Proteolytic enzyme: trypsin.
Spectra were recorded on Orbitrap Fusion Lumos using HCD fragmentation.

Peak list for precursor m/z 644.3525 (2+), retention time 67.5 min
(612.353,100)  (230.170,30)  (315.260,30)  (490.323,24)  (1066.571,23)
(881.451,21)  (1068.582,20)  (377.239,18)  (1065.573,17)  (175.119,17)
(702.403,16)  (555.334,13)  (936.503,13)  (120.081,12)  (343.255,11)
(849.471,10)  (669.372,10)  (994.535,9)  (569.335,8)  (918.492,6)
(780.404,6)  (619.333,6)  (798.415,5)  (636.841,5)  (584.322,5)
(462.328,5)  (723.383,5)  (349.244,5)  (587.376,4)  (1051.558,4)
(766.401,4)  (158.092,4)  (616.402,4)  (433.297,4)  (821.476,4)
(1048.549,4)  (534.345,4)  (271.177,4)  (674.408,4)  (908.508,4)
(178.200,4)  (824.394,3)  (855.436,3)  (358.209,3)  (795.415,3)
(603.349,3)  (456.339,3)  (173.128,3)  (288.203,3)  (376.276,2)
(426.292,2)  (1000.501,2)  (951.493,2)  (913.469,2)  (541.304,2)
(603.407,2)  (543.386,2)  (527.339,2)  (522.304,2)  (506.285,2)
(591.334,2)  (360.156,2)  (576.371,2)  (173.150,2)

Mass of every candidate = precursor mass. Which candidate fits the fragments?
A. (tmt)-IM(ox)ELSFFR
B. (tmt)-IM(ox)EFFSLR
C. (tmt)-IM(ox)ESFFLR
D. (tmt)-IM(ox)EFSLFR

B
Matched ions (b and y): 5 for A, 10 for B, 7 for C and 7 for D.

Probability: 0.99
Peaks accounted for:
parent-CH4SO++: 612.353
cleaved tag: 230.170
a1: 315.260
y7-CH4SO: 881.451
y1: 175.119
b4-CH4SO: 702.403
b3-CH4SO: 555.334
b6-CH4SO: 936.503
F immonium: 120.081
b1: 343.255
b5-CH4SO: 849.471
y5: 669.372
y6-H2O: 780.404
b3: 619.333
y6: 798.415
b4: 766.401
y1-NH3: 158.092
y2-NH3: 271.177
y3-NH3: 358.209
y2: 288.203
b2-CH4SO: 426.292
b6: 1000.501
b5: 913.469
y4: 522.304
a3: 591.334